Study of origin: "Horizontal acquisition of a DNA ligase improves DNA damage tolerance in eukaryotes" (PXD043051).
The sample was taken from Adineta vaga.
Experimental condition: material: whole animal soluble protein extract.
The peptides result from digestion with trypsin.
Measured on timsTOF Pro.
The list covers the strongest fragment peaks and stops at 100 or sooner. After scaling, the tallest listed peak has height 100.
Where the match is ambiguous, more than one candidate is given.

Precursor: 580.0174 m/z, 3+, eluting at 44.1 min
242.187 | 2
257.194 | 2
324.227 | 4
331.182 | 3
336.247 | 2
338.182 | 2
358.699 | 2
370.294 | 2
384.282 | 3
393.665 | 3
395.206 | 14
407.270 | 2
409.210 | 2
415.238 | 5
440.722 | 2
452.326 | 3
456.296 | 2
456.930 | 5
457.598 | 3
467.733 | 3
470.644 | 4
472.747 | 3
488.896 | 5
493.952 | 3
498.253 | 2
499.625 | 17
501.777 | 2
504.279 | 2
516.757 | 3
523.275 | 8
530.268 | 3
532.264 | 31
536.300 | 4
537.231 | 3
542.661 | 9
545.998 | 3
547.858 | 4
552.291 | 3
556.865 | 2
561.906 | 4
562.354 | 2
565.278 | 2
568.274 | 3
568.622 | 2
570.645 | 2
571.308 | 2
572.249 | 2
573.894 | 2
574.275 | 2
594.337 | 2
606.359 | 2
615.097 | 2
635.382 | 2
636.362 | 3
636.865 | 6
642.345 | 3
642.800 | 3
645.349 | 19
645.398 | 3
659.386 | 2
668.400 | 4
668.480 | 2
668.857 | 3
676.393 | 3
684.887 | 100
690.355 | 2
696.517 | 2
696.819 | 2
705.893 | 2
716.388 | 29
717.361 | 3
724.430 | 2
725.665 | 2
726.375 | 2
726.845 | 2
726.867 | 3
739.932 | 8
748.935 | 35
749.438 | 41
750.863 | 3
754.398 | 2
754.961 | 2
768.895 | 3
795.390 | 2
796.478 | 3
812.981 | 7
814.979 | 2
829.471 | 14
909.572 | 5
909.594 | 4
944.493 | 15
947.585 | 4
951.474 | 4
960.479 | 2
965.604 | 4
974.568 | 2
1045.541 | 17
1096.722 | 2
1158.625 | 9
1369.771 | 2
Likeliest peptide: IKKPLITDLALHYGR (prob. 99%)
Mods: none
Formula: C81H136N22O20
Calculated monoisotopic mass: 1737.0301 Da
Error: +0.1 ppm
Explained intensity: 66%
Bond coverage: 12 of 14
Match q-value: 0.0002
Measured neutral mass: 1737.030 Da
Residues the ladder does not order: Y13-R15
Marked peaks: 242.187 -> b2, 324.227 -> int. PLI, 358.699 -> y6++, 395.206 -> y3, 415.238 -> y7++, 452.326 -> int. KPLI, 456.930 -> y12+++, 472.747 -> y8++, 499.625 -> y13+++, 523.275 -> y9++, 532.264 -> y4, 571.308 -> y10-NH3++, 636.362 -> y11++, 645.349 -> y5, 684.887 -> y12++, 716.388 -> y6, 739.932 -> y13-H2O++, 748.935 -> y13++, 749.438 -> y13++ M+1, 812.981 -> y14++, 829.471 -> y7, 909.572 -> b8, 944.493 -> y8, 1045.541 -> y9, 1158.625 -> y10